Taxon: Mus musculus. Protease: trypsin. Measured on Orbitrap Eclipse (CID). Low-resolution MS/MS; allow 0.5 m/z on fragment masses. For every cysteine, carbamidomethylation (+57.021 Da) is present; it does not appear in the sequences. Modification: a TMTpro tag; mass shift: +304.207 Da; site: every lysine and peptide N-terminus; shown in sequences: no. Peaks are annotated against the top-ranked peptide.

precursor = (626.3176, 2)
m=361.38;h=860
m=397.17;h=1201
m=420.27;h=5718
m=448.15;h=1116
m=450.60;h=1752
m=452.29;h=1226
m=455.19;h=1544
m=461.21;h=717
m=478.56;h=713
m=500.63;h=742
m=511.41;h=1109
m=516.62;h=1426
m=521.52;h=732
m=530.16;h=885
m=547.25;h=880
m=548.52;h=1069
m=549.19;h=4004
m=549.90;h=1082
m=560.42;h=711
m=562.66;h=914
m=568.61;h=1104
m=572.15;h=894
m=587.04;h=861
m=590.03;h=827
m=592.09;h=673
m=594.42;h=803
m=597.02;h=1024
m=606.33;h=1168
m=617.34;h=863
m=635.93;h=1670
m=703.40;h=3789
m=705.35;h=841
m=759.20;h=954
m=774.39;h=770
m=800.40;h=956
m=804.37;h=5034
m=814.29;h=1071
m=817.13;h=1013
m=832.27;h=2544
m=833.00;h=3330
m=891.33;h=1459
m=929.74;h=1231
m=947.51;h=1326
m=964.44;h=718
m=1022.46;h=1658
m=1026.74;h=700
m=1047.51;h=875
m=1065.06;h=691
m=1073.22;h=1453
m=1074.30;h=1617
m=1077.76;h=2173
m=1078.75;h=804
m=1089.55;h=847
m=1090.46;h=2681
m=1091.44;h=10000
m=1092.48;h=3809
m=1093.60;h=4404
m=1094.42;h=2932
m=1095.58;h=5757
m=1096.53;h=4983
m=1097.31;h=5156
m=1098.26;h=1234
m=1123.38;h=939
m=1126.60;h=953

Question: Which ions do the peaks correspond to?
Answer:
- y2, 361.38
- y3, 448.15
- y6, 703.40
- y7, 832.27
- b1, 420.27
- b2, 549.19
- b5, 804.37
- b6, 891.33
- y7-18, 814.29
- parent-18^2, 617.34

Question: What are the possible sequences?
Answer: DESPASWR (highly likely)